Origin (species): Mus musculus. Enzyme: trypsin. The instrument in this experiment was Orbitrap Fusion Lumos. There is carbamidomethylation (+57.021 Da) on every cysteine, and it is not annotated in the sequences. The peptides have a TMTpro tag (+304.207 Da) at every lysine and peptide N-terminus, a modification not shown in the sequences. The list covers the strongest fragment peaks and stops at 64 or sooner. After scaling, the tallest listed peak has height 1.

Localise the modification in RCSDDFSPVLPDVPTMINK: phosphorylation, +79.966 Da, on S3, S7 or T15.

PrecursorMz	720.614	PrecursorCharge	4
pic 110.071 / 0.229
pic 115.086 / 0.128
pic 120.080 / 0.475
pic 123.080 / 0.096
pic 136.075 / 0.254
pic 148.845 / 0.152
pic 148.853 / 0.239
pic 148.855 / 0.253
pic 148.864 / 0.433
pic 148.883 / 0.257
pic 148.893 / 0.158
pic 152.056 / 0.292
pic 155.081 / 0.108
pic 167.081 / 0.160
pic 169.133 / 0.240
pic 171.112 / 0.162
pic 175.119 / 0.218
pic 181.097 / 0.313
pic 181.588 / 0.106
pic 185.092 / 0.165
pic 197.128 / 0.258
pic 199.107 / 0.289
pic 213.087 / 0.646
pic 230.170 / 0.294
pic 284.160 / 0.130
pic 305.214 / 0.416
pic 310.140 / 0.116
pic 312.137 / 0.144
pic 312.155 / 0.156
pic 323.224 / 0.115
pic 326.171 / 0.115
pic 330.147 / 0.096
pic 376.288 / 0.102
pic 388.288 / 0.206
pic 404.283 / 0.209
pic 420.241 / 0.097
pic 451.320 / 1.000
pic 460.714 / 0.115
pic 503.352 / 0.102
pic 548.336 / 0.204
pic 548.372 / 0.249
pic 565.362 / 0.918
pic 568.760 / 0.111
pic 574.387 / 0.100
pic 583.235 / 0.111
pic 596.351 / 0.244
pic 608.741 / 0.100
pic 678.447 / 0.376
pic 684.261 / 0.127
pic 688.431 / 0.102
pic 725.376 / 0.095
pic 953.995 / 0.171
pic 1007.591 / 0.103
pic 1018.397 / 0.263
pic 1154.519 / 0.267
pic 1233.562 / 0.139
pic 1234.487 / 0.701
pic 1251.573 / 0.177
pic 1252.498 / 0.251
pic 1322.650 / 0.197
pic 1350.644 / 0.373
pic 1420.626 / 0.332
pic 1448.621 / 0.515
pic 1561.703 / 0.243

The ion evidence from b6++ at 583.235 and b5 at 1018.397 matches a modified S3 and not a modification on S7. Ion evidence (b5 at 1018.397, b7 at 1252.498 and b9 at 1448.621) fits S3, not T15. The site is S3, and the peptide is written RCS(ph)DDFSPVLPDVPTMINK.

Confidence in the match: 99%
Ion assignments: Imm-F at 120.080, int(SPV) at 284.160, whole tag at 305.214, int(PTM-H2O) at 312.137, int(PDV) at 312.155, int(LPD) at 326.171, int(PTM) at 330.147, y1 at 451.320, b5-H3PO4++ at 460.714, y2-NH3 at 548.336, y2 at 565.362, b6++ at 583.235, y3 at 678.447, y6 at 1007.591, b5 at 1018.397, b7-H3PO4 at 1154.519, b7-H2O at 1234.487, b8-H3PO4 at 1251.573, b7 at 1252.498, b9-H3PO4 at 1350.644, a9 at 1420.626, b9 at 1448.621, b10 at 1561.703